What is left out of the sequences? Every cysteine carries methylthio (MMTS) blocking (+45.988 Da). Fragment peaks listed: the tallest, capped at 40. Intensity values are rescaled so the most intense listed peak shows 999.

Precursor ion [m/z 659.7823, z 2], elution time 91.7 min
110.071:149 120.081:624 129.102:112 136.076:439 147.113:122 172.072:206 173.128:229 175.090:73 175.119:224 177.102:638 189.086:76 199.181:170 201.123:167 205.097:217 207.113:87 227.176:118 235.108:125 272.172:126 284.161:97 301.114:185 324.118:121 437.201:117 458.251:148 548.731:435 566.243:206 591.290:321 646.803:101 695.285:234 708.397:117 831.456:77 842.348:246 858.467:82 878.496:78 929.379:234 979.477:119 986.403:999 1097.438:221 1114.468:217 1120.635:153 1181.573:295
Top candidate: GFQGSFEELCR (secure)
Modifications: only the fixed ones; Monoisotopic mass: 1317.5482 Da; Error: +1.4 ppm; Matched intensity: 57%; Backbone bonds with an ion: 9 of 10; Protein match: Long-chain-fatty-acid--CoA ligase 1 (Acsl1, P18163); Position in protein: 617-627; Taxon: Rattus norvegicus; Order not fixed by the main ion series: G1-F2
Assignments: 986.403 (y8), 177.102 (a2), 120.081 (imm(F)), 548.731 (y9-H2O(2+)), 842.348 (y6), 695.285 (y5), 929.379 (y7), 175.119 (y1), 1097.438 (y9-NH3), 205.097 (b2), 1114.468 (y9), 566.243 (y4), 235.108 (internal SF), 324.118 (y2), 437.201 (y3), 207.113 (internal SF-CO)

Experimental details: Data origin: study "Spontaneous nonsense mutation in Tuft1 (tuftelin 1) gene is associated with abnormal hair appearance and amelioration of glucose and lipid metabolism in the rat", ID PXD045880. Material from Rattus norvegicus was analysed. The sample: strain: BXH6 recombinant inbred; material: liver; genotype: wild type. Digestion was done with trypsin. Precursors were fragmented using HCD; instrument: Orbitrap Exploris 480.